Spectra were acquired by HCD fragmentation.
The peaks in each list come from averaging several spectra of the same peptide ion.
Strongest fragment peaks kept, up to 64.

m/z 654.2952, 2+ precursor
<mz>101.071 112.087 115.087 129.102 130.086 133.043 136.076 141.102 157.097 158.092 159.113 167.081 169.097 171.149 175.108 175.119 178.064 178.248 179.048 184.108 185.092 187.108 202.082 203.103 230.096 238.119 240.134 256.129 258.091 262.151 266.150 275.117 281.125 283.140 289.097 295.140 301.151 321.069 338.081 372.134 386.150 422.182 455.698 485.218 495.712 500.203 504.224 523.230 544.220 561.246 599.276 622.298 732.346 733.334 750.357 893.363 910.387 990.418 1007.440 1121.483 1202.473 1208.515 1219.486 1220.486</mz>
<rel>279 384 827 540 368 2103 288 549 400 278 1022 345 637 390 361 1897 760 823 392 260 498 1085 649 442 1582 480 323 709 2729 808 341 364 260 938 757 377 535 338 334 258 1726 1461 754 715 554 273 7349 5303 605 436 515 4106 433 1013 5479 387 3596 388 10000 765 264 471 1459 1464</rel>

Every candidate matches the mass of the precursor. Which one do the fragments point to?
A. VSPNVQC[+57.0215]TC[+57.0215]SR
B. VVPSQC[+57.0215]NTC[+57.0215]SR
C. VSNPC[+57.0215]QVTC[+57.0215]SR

Best fit: C

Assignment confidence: 99%
Fragment matches:
m/z 101.071: Q immonium
m/z 112.087: R-NH3 immonium
m/z 133.043: C(cam) immonium
m/z 158.092: y1-NH3
m/z 159.113: a2
m/z 169.097: b2-H2O
m/z 175.119: y1
m/z 187.108: b2
m/z 202.082: int(SN)
m/z 230.096: int(PC[+57.0215]-CO)
m/z 258.091: int(PC[+57.0215])
m/z 262.151: y2
m/z 283.140: b3-H2O
m/z 289.097: int(C[+57.0215]Q)
m/z 301.151: b3
m/z 372.134: int(NPC[+57.0215])
m/z 386.150: int(PC[+57.0215]Q)
m/z 422.182: y3
m/z 455.698: y7++
m/z 485.218: int(PC[+57.0215]QV)
m/z 495.712: y8-NH3++
m/z 504.224: y8++
m/z 523.230: y4
m/z 561.246: y9++
m/z 622.298: y5
m/z 732.346: y6-H2O
m/z 733.334: y6-NH3
m/z 750.357: y6
m/z 893.363: y7-NH3
m/z 910.387: y7
m/z 990.418: y8-NH3
m/z 1007.440: y8
m/z 1121.483: y9
m/z 1208.515: y10